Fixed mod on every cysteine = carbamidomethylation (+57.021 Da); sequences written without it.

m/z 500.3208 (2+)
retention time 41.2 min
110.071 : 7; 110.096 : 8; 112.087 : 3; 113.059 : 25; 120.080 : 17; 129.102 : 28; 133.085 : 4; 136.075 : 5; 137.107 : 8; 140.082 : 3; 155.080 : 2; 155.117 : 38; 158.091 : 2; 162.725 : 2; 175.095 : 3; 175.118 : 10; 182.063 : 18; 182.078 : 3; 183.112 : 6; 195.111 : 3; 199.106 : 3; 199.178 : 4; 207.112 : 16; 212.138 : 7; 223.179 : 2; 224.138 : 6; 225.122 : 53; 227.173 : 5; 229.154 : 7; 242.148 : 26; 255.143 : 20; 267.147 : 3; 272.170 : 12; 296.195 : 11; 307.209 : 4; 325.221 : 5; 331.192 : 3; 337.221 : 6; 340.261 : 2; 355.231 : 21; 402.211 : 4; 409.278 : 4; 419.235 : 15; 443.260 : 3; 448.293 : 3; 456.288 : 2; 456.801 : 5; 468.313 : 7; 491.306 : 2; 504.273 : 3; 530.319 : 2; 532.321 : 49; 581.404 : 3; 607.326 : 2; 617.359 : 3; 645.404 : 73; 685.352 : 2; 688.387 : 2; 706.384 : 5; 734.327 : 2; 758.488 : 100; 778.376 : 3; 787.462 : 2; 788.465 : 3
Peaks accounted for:
- immonium R-NH3, 112.087
- immonium F, 120.080
- y1-NH3, 158.091
- y1, 175.118
- int. LI-CO, 199.178
- b2-H2O, 224.138
- b2-NH3, 225.122
- int. LI, 227.173
- b2, 242.148
- y2-NH3, 255.143
- y2, 272.170
- b3-H2O, 337.221
- b3, 355.231
- y3-NH3, 402.211
- y3, 419.235
- b4, 468.313
- y4, 532.321
- b5, 581.404
- y5, 645.404
- y6, 758.488
Likeliest peptide: (+26)-SKLILFPR (confidence 75%); else another sequence or form (confidence 25%)
Precursor neutral mass: 998.627 Da

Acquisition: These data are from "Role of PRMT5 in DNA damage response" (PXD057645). Sample: Homo sapiens. The digesting enzyme was trypsin. Acquisition details: instrument Orbitrap Exploris 240, fragmentation HCD.